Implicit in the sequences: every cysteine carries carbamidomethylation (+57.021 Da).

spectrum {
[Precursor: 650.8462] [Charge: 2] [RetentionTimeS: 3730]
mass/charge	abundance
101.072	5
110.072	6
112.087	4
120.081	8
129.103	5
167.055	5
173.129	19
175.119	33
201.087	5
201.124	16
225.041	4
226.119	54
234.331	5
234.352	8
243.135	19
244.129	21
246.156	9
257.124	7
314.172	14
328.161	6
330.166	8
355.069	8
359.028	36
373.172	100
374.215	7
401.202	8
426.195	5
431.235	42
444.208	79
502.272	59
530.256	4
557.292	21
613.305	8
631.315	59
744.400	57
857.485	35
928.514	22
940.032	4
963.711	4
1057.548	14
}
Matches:
1. (carb)-SIEALLEAGQAR (very high, 99%)
Calculated mass: 1299.6783 Da; Error: -0.3 ppm; Intensity explained: 81%; Cleavages seen: 10 of 11; Species: Homo sapiens; Precursor neutral mass: 1299.678 Da; Order not shown by the fragments: S1-I2
Peak identities: 373.172 b3+, 444.208 b4+, 502.272 y5+, 631.315 y6+, 744.400 y7+, 226.119 b2-H2O+, 431.235 y4+, 857.485 y8+, 175.119 y1+, 928.514 y9+, 244.129 b2+, 557.292 b5+, 243.135 internal IE, 314.172 internal IEA, 246.156 y2+, 613.305 y6-H2O+, 374.215 y3+, 257.124 internal AGQ, 328.161 internal AGQA, 426.195 b4-H2O+, 101.072 Q immonium, 201.087 internal EA, 112.087 R-NH3 immonium

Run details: Organism(s): Homo sapiens. Experimental condition: material: lung tissue; clinical group: adjacent non-tumor lung; method: label-free LC-MS/MS, Q Exactive, basic reversed-phase fractionation; fraction: bRPLC fraction 08. Proteolysis: trypsin. Tandem mass spectra were obtained by HCD.